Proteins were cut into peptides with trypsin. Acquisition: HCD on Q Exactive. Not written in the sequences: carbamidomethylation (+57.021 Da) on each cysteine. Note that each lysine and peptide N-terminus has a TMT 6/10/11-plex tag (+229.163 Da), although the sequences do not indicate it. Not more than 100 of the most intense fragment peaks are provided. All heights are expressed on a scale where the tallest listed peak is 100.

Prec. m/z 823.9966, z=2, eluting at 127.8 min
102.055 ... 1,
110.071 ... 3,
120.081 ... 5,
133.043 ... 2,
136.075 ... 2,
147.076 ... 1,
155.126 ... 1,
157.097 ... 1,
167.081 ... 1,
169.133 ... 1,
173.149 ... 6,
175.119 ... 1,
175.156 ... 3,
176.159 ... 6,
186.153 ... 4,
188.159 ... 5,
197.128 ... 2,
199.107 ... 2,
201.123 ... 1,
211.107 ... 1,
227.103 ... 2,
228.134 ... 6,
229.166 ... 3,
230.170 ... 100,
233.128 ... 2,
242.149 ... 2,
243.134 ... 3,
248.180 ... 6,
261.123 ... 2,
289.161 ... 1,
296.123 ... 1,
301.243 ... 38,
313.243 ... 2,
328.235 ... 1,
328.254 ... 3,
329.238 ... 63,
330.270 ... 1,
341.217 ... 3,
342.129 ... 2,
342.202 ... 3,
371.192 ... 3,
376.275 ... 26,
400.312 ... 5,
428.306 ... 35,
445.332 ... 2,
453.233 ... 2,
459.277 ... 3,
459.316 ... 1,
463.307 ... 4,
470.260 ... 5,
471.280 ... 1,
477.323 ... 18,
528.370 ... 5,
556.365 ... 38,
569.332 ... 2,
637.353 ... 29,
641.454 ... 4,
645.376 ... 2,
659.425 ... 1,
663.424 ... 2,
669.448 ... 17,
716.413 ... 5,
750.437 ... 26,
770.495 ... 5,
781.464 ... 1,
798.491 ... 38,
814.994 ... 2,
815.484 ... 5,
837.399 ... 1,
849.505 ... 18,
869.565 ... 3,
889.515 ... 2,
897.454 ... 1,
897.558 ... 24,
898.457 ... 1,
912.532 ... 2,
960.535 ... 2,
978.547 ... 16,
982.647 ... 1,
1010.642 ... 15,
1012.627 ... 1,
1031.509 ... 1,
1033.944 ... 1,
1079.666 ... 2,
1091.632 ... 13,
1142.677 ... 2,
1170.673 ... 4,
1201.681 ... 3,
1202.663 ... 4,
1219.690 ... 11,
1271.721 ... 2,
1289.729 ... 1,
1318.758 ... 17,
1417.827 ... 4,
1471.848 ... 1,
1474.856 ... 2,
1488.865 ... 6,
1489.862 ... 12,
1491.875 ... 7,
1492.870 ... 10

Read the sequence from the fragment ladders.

A precursor at m/z 823.9966 with charge 2+ means a neutral mass of 1645.979 Da.

y ladder as read from the C-terminus, with water plus a proton (19.018) as the base:
y1 376.275: +357.257 = K(+229.16)
y2 477.323: +101.048 = T
y3 637.353: +160.030 = C(+57.02)
y4 750.437: +113.084 = L/I
y5 849.505: +99.068 = V
y6 978.547: +129.042 = E
y7 1091.632: +113.085 = L/I
y8 1219.690: +128.058 = Q
y9 1318.758: +99.068 = V
Final y -> MH+: 328.23 = V with the terminal +229.16

b series | from N-terminus | start H+ (1.007):
b1 329.238: +328.231 = V with the terminal +229.16
b2 428.306: +99.068 = V
b3 556.365: +128.059 = Q
b4 669.448: +113.083 = L/I
b5 798.491: +129.043 = E
b6 897.558: +99.067 = V
b7 1010.642: +113.084 = L/I
b8 1170.673: +160.031 = C(+57.02)
b9 1271.721: +101.048 = T
Subtracting water and the last b ion from MH+: 357.25 = K(+229.16)

Peptide matched to the spectrum: VVQLEVLCTK, computed mass 1645.984 Da. These steps cannot tell L from I.

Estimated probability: 99%
Fragment assignments:
230.170: whole tag
329.238: b1
798.491: b5
556.365: b3
301.243: a1
428.306: b2
637.353: y3
376.275: y1
750.437: y4
897.558: b6
477.323: y2
849.505: y5
669.448: b4
1318.758: y9
978.547: y6
1010.642: b7
1091.632: y7
1219.690: y8
228.134: int. VQ
528.370: a3
400.312: a2
770.495: a5
470.260: int. VQLE
815.484: precursor-17^2
641.454: a4
1202.663: y8-17
1170.673: b8
869.565: a6
342.202: int. LEV
371.192: int. QLE
1201.681: y8-18
243.134: int. LE
341.217: int. VQL
814.994: precursor-18^2
960.535: y6-18
1142.677: a8
133.043: imm. C(cam)
242.149: int. QL
1271.721: b9
459.316: y2-18
102.055: imm. E
781.464: b5-17
982.647: a7